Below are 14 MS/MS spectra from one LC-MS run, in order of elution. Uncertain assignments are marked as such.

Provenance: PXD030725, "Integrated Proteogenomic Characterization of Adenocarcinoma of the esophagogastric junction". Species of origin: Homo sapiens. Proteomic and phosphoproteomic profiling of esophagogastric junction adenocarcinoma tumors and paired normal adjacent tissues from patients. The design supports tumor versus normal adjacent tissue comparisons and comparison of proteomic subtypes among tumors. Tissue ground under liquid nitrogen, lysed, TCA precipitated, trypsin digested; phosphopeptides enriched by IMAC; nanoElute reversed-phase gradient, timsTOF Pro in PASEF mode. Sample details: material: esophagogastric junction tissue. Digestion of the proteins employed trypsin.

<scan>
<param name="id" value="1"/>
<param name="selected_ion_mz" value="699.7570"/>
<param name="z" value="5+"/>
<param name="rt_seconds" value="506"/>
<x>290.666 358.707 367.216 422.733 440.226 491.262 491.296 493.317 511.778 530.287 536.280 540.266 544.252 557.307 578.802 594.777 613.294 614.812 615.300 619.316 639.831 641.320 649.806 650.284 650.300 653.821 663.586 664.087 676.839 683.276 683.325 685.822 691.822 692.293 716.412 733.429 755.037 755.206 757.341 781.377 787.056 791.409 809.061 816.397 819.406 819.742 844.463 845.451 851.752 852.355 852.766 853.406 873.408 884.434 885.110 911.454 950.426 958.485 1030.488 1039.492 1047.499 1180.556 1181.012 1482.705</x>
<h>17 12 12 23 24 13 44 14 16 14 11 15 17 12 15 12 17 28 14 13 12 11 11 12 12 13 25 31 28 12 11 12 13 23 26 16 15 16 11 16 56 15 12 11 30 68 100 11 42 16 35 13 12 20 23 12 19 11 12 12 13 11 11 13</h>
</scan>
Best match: KPPPAPQQPPPPPAPHPQQHPQQHPQNQAHGK selected as M+1
Estimated confidence: 35%
Competing matches: KPPPAPQQPPPPPAPHPQQHPQQ(deam)HPQNQAHGK (15%); KPPPAPQQPPPPPAPHPQQHPQ(deam)QHPQNQAHGK (15%); KPPPAPQQPPPPPAPHPQQHPQQHPQN(deam)QAHGK (5%)
Assignments (best match): {"y8^2+": 440.23, "y18^2+": 1047.50, "y21^3+": 787.06, "y22^3+": 819.41, "y23^3+": 851.75, "b5": 491.30, "b7": 716.41, "b7^2+": 358.71, "b8": 844.46, "b8^2+": 422.73, "y15-NH3^2+": 873.41, "int. PPAPQ": 491.26, "int. PPPPPA": 557.31, "int. PPAPQQ": 619.32, "y22^3+ iso1": 819.74}

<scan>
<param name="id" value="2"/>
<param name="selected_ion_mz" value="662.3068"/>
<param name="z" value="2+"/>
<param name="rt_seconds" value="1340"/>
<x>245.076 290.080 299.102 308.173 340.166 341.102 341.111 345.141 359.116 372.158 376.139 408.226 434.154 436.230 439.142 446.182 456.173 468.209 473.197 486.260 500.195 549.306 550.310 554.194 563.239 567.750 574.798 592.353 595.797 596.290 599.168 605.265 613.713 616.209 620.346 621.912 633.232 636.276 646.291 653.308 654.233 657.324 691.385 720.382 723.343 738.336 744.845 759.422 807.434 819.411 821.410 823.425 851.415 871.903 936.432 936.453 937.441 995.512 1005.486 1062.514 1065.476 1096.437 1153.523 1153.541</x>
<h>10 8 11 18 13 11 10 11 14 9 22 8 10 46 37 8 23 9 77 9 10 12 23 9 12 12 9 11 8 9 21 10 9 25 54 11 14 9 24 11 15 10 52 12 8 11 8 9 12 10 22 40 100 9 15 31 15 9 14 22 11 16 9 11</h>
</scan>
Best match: GHLQIAAC(cam)PNQD
Estimated confidence: 99%
Elemental formula: C54H86N18O19S | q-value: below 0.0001 | Protein: Superoxide dismutase [Mn], mitochondrial (SOD2, P04179) | Species: Homo sapiens
Assignments: {"y3": 376.14, "y4": 473.20, "y5": 633.23, "b3": 308.17, "b4": 436.23, "b5": 549.31, "b6": 620.35, "b7": 691.39, "b8": 851.42, "b10": 1062.51, "b11^2+": 595.80, "y2-NH3": 245.08, "y3-NH3": 359.12, "y4-NH3": 456.17, "y5-NH3": 616.21, "a6": 592.35, "a8": 823.43, "p-H2O^2+": 653.31}

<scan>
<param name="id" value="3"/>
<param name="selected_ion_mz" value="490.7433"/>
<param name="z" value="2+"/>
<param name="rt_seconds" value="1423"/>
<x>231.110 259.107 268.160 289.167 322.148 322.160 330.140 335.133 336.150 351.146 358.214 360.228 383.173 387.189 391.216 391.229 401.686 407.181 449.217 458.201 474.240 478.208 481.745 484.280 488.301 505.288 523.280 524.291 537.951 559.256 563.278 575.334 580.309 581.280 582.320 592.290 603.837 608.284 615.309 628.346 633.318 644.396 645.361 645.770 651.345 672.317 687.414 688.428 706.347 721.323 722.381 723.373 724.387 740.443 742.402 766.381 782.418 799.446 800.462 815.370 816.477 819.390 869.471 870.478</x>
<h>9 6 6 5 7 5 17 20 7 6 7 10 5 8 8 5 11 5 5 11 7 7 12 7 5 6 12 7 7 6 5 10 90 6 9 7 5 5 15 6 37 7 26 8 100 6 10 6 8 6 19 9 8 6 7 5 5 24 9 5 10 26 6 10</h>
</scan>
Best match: (pyro)-EFAAGYNVK
Estimated confidence: 70%
Assignments: {"y3": 360.23, "y4": 523.28, "y5": 580.31, "y6": 651.35, "y7": 722.38, "b2": 259.11, "b3": 330.14, "b5": 458.20, "y5-NH3": 563.28, "b4-H2O": 383.17, "a2": 231.11, "p-H2O^2+": 481.75, "int. GYN": 335.13}

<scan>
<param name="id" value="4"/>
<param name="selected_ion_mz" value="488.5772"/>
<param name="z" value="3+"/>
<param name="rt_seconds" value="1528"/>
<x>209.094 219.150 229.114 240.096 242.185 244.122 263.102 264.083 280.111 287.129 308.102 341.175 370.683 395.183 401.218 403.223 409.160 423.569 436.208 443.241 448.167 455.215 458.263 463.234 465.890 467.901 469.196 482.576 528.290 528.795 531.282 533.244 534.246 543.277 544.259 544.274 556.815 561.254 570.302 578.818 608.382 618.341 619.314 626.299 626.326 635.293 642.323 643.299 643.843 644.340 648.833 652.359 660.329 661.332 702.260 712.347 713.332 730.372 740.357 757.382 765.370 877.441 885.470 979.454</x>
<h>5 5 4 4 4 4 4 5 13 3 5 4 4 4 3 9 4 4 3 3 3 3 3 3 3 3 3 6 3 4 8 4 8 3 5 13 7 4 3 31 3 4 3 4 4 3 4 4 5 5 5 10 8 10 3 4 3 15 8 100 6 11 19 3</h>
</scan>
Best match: C(cam)FTGLKPEQVER
Estimated confidence: 99%
Elemental formula: C63H102N18O20S | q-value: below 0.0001 | Protein: Aspartate aminotransferase, mitochondrial (GOT2, P00505) | Species: Homo sapiens
Assignments: {"y3": 403.22, "y4": 531.28, "y5": 660.33, "y6": 757.38, "y7": 885.47, "y7^2+": 443.24, "y9^2+": 528.29, "y10^2+": 578.82, "y11^2+": 652.36, "b2": 308.10, "b3": 409.16, "y5-H2O": 642.32, "y5-NH3": 643.30, "y6-NH3": 740.36, "y6-NH3^2+": 370.68, "y10-NH3^2+": 570.30, "y11-NH3^2+": 643.84, "b4-H2O": 448.17, "b5-H2O": 561.25, "a2": 280.11, "p-H2O^3+": 482.58, "int. LK": 242.19, "y9^2+ iso1": 528.80, "y11-NH3^2+ iso1": 644.34}

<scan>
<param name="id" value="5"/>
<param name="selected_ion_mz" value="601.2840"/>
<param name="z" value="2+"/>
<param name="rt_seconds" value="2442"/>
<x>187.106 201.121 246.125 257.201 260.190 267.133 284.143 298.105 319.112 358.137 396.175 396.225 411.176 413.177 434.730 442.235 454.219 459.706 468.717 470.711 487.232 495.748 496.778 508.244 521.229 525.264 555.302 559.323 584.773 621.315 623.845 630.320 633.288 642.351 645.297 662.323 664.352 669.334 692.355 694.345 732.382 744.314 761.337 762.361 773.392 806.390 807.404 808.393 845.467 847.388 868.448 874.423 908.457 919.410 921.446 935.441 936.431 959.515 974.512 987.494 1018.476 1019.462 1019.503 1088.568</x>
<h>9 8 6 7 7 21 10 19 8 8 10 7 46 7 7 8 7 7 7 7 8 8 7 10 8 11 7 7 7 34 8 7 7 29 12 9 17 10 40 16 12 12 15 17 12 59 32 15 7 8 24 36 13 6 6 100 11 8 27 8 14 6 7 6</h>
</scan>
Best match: C(cam)LHPLANETF
Estimated confidence: 99%
Elemental formula: C53H80N14O16S | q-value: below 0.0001 | Protein: Four and a half LIM domains protein 1 (FHL1, Q13642) | Species: Homo sapiens
Assignments: {"y2": 267.13, "y3": 396.18, "y6": 694.35, "b3": 411.18, "b5": 621.32, "b6": 692.36, "b7": 806.39, "b8": 935.44, "y7-H2O": 773.39, "b8-NH3^2+": 459.71, "b9-H2O": 1018.48, "b9-NH3": 1019.46, "a2": 246.13, "int. PLAN": 396.23, "int. PLANE": 525.26}

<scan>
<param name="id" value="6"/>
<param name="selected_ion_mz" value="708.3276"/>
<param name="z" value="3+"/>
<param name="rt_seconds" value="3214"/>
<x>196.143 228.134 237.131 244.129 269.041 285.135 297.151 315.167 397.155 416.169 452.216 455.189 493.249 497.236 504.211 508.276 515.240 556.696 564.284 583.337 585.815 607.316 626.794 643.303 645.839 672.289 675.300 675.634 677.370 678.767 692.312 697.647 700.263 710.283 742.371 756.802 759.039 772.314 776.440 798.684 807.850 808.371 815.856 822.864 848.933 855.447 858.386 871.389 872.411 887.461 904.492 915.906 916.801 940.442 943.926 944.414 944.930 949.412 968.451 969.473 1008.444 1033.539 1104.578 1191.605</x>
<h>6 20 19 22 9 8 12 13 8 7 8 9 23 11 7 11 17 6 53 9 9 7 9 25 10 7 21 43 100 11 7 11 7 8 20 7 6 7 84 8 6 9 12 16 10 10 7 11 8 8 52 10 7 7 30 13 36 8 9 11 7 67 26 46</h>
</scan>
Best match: VHGPYWMHFC(cam)GGSLIHPQ
Estimated confidence: 60%
Assignments: {"y2": 244.13, "y9": 968.45, "y11^2+": 626.79, "y12^2+": 692.31, "y16^2+": 943.93, "y17^3+": 675.30, "b2": 237.13, "b7": 871.39, "b8": 1008.44, "b16^2+": 940.44, "y6-NH3": 677.37, "y14-NH3^2+": 858.39, "int. GGSL": 315.17, "int. MHF": 416.17, "y17^3+ iso1": 675.63}

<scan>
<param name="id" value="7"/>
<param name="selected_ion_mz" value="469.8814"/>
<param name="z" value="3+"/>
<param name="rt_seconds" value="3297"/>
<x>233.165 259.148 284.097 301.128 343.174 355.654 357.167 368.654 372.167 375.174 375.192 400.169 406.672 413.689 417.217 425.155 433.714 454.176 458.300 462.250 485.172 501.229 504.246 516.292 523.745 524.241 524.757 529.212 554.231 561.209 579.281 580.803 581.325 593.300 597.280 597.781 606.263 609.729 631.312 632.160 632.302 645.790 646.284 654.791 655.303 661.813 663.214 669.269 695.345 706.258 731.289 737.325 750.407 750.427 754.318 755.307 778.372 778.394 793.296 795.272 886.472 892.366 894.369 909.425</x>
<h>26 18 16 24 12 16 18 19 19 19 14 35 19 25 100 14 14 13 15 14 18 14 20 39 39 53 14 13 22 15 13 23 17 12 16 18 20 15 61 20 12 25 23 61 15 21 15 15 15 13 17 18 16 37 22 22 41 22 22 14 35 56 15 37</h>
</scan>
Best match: VN(deam)FHMFDVGGQR
Estimated confidence: 98%
Elemental formula: C62H90N18O18S | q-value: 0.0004
Assignments: {"y4": 417.22, "y5": 516.29, "y6": 631.31, "y7": 778.39, "y8": 909.43, "y9^2+": 523.75, "y10^2+": 597.28, "y11^2+": 654.79, "b7": 892.37, "y3-NH3": 343.17, "y11-H2O^2+": 645.79, "y11-NH3^2+": 646.28, "y10^2+ iso1": 597.78}

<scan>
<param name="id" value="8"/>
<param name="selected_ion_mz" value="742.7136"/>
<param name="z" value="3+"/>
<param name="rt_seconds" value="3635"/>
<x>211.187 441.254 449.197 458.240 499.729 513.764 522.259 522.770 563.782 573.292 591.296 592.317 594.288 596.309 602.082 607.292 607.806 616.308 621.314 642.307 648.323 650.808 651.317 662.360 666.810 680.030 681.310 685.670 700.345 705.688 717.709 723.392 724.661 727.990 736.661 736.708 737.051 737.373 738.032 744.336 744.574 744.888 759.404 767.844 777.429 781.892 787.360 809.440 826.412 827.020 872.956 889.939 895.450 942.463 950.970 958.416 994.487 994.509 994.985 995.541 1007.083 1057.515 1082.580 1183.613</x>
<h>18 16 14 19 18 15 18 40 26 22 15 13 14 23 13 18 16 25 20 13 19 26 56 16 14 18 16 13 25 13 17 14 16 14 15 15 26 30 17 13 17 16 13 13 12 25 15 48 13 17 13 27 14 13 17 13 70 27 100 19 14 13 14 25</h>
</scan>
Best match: (+26)-LVSNHSLHETSSVFVDSLTK
Estimated confidence: 85%
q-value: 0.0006 | Protein: Filamin-A (FLNA, P21333) | Species: Homo sapiens
Assignments: {"y6": 662.36, "y7": 809.44, "y9": 995.54, "y10": 1082.58, "y11": 1183.61, "y11^2+": 592.32, "y14^2+": 781.89, "y17^2+": 950.97, "y18^2+": 994.49, "b7": 777.43, "b9^2+": 522.26, "b11^2+": 616.31, "b16^2+": 889.94, "y12-NH3^2+": 648.32, "y17-NH3^2+": 942.46, "b7-H2O": 759.40, "b9-NH3^2+": 513.76, "b10-H2O^2+": 563.78, "b11-H2O^2+": 607.29, "b11-NH3^2+": 607.81, "b12-H2O^2+": 650.81, "b12-NH3^2+": 651.32, "b13-H2O^2+": 700.35, "p-H2O^3+": 736.71, "p-NH3^3+": 737.05, "y18^2+ iso1": 994.99}

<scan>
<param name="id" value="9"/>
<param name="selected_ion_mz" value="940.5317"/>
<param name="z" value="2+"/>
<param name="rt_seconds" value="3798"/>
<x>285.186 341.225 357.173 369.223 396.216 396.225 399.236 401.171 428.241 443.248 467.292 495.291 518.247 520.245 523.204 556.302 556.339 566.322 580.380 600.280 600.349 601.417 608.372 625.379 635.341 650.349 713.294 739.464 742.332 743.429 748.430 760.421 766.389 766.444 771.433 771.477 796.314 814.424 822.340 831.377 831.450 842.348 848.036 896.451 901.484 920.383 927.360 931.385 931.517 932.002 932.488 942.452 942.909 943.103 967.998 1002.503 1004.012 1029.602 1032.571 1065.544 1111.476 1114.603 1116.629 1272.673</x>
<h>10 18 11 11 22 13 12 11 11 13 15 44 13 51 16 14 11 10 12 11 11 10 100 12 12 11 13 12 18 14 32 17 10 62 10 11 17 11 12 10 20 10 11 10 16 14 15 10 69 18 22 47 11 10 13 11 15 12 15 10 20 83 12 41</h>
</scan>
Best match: PLGQVLGTPSVAGSENLLK
Estimated confidence: 90%
Elemental formula: C83H142N22O27 | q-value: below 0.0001 | Protein: Ral GTPase-activating protein subunit beta (RALGAPB, Q86X10) | Species: Homo sapiens
Assignments: {"y7": 760.42, "y8": 831.45, "y11": 1114.60, "y13": 1272.67, "b4": 396.23, "b5": 495.29, "b6": 608.37, "b8": 766.44, "y8-NH3": 814.42, "b8-H2O": 748.43, "b11-NH3": 1032.57, "a5": 467.29, "a6": 580.38, "p-H2O^2+": 931.52, "p-NH3^2+": 932.00, "int. ENL": 357.17}

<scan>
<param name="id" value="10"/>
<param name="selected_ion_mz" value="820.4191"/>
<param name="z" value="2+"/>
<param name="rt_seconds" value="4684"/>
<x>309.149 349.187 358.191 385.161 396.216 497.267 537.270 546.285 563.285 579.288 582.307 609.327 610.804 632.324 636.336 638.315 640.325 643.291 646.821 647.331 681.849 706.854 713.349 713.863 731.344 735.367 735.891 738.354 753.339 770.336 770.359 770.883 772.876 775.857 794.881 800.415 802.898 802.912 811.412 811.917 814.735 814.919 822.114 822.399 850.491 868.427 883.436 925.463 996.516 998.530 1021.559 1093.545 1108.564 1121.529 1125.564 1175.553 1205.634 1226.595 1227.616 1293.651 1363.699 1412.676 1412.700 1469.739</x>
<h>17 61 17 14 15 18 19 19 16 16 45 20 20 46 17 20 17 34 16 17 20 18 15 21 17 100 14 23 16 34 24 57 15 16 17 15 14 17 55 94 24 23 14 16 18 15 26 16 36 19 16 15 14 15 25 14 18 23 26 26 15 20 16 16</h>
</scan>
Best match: VAGSVTELIQAAEAMK + a sodium ion in place of a proton (+21.982 Da) (site open)
Estimated confidence: 90%
Protein: Talin-1 (TLN1, Q9Y490) | Species: Homo sapiens
Assignments: {"y3": 349.19, "y7": 770.36, "y8": 883.44, "y9": 996.52, "y10": 1125.56, "y10^2+": 563.29, "y11": 1226.60, "y13": 1412.70, "y13^2+": 706.85, "y14": 1469.74, "y14^2+": 735.37, "y15^2+": 770.88, "b6-H2O": 497.27, "p-H2O^2+": 811.41, "p-NH3^2+": 811.92}

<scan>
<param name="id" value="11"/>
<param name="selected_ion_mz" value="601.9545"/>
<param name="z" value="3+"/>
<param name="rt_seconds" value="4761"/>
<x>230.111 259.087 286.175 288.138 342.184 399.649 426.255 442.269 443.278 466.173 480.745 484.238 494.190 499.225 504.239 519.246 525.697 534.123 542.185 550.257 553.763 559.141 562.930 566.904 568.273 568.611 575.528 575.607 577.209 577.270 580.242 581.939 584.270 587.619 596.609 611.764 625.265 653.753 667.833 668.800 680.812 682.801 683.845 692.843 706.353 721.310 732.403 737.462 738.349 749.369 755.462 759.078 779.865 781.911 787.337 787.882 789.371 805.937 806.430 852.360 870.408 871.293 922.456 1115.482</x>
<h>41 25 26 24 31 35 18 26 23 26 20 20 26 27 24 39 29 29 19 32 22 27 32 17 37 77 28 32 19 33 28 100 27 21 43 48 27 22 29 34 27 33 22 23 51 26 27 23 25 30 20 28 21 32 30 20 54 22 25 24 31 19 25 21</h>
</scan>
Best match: no confident match

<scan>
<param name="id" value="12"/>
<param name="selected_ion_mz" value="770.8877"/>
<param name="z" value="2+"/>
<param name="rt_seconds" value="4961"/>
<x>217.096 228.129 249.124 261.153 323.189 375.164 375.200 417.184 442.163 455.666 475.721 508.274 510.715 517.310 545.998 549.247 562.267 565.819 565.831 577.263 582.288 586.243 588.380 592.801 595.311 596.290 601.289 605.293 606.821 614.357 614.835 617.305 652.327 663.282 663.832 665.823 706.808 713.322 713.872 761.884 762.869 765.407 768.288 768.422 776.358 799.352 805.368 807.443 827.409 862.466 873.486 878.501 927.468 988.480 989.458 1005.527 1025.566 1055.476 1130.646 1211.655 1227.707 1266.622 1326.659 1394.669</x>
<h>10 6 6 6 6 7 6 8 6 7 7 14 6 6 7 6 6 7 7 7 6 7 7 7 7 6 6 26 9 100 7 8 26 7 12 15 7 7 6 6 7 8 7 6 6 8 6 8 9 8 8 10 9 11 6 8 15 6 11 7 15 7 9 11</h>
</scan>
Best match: DVDWFLLGSPIEK and a sodium ion in place of a proton (+21.982 Da), position not fixed by the fragments
Estimated confidence: 90%
Protein: Gastrokine-2 (GKN2, Q86XP6) | Species: Homo sapiens
Assignments: {"y4": 508.27, "y5": 595.31, "y6": 652.33, "y7": 765.41, "y8": 878.50, "y9": 1025.57, "y10": 1211.66, "y11": 1326.66, "y11^2+": 663.83, "b5": 663.28, "b6": 776.36, "b12": 1394.67, "p-H2O^2+": 761.88, "int. DWFL": 562.27}

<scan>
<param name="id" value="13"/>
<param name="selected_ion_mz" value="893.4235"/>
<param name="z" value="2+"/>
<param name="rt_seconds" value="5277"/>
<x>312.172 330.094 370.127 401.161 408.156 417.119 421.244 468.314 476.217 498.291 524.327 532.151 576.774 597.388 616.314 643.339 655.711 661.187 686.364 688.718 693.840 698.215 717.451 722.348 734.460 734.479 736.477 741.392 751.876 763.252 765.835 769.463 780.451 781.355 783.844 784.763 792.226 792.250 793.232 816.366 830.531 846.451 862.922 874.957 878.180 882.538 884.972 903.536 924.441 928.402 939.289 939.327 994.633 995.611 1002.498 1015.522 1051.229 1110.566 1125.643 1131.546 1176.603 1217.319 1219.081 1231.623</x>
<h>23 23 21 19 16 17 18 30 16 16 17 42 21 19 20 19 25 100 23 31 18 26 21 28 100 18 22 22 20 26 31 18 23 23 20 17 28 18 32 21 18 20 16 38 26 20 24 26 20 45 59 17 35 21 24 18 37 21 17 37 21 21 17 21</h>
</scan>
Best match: C(pyrocam)WSDEMFLPLLVHR
Estimated confidence: 75%
Assignments: {"y2": 312.17, "y4": 524.33, "y6": 734.46, "y8": 994.63, "y9": 1125.64, "b2": 330.09, "b3": 417.12, "b4": 532.15, "b5": 661.19, "b6": 792.23, "b7": 939.29, "y6-NH3": 717.45, "y7-NH3": 830.53, "int. EMF": 408.16}

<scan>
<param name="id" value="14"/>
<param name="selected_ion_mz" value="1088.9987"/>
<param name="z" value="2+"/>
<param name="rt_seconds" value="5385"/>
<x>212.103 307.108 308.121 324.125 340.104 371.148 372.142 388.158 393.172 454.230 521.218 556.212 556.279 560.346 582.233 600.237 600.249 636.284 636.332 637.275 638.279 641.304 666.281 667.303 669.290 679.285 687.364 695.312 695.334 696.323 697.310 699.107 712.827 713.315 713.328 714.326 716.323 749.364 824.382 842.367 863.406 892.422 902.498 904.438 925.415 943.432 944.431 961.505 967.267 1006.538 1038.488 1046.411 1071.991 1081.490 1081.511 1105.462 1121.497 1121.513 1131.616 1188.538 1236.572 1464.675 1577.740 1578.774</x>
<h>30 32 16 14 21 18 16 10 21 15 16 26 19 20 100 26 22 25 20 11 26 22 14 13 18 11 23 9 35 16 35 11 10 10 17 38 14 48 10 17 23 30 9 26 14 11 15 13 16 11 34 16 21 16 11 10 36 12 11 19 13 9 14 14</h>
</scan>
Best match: C(cam)VQQ(-nh3)TIETIEENIGWMDK
Estimated confidence: 70%
Assignments: {"y5": 636.28, "y6": 749.36, "y7": 863.41, "y9": 1121.50, "y12": 1464.68, "y13": 1577.74, "b3": 388.16, "b5": 600.25, "b6": 713.33, "b7": 842.37, "b8": 943.43, "b5-H2O": 582.23, "b6-H2O": 695.31, "b8-H2O": 925.42, "b9-H2O": 1038.49, "int. QQ(-nh3)TI": 454.23}